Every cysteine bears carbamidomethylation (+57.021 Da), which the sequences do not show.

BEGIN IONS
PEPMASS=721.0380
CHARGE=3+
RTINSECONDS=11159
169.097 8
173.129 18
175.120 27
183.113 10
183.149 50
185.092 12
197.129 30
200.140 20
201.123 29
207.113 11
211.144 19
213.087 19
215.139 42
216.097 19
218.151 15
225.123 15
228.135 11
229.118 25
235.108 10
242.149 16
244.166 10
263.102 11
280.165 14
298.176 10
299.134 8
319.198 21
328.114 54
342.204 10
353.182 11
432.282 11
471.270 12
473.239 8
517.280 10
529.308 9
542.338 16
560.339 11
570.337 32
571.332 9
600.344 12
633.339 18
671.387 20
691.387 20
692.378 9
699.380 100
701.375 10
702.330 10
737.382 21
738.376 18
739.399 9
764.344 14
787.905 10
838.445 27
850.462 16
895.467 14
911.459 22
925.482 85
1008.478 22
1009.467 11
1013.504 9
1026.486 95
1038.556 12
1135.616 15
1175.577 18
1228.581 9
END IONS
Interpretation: RNVTVQ[Deamidated]PDDPISFMQLTAK
Conf.: confident, 99%
Modifications: deamidation on Q6; Calculated monoisotopic mass: 2160.0885 Da; Precursor mass error: +1.7 ppm; Explained intensity: 70%; Bonds covered: 13 of 18; Protein match: Coatomer subunit beta (COPB1, P53618); Position in protein: 661-679; Species: Homo sapiens; Observed mass: 2160.092 Da
Peak assignments:
mz,ion
183.149,internal PI-CO
185.092,internal PD-CO
197.129,internal LT-H2O
200.140,y2-H2O
201.123,y2-NH3
207.113,internal SF-CO
211.144,internal PI
213.087,internal PD
215.139,internal LT
218.151,y2
229.118,internal VQ[Deamidated]
235.108,internal SF
242.149,internal QL
280.165,internal PIS-H2O
298.176,internal PIS
319.198,y3
328.114,internal PDD
432.282,y4
471.270,b4
542.338,a5
560.339,y5
570.337,b5
671.387,a6
691.387,y6
699.380,b6
838.445,y7
911.459,b8
925.482,y8
1008.478,b9-H2O
1009.467,b9-NH3
1026.486,b9
1038.556,y9
1135.616,y10

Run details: The sample comes from Homo sapiens. Recorded for this sample: material: cell line; strain: HEYA8. Proteins were proteolysed with trypsin. Fragmentation was carried out by HCD.